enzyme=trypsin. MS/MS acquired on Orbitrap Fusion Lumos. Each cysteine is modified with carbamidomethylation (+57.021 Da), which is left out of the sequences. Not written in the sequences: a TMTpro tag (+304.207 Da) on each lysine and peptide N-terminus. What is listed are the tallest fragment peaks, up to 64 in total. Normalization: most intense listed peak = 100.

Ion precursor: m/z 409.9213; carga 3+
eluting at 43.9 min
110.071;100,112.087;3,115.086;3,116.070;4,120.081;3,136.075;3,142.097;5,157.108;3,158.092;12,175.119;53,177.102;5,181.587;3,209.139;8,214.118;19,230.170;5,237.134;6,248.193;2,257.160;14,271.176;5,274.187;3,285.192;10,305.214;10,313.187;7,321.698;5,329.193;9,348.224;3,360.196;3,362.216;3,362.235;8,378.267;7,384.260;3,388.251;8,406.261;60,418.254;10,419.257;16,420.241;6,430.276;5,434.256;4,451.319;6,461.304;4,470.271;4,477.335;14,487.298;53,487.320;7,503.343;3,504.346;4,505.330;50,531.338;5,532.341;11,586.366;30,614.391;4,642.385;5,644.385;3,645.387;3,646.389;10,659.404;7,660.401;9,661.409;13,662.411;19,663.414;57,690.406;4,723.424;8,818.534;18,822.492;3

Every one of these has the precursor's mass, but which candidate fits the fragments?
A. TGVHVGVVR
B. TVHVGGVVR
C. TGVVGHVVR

B: TVHVGGVVR.

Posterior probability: 99%
Ions assigned: 175.119 = y1 +R | 274.187 = y2 +V | 430.276 = y4 +GV | 487.298 = y5 +G | 586.366 = y6 +V | 723.424 = y7 +H | 362.216 = y7(2+) | 822.492 = y8 +V | 406.261 = b1 +T | 505.330 = b2 +V | 642.385 = b3 +H | 321.698 = b3(2+) | 157.108 = y1-H2O | 158.092 = y1-NH3 | 257.160 = y2-NH3 | 470.271 = y5-NH3 | 487.320 = b2-H2O | 378.267 = a1 | 477.335 = a2 | 614.391 = a3 | 209.139 = internal-VH-CO | 214.118 = internal-VGG | 237.134 = internal-VH | 313.187 = internal-VGGV | 110.071 = immonium H | 112.087 = immonium R-NH3 | 305.214 = intact tag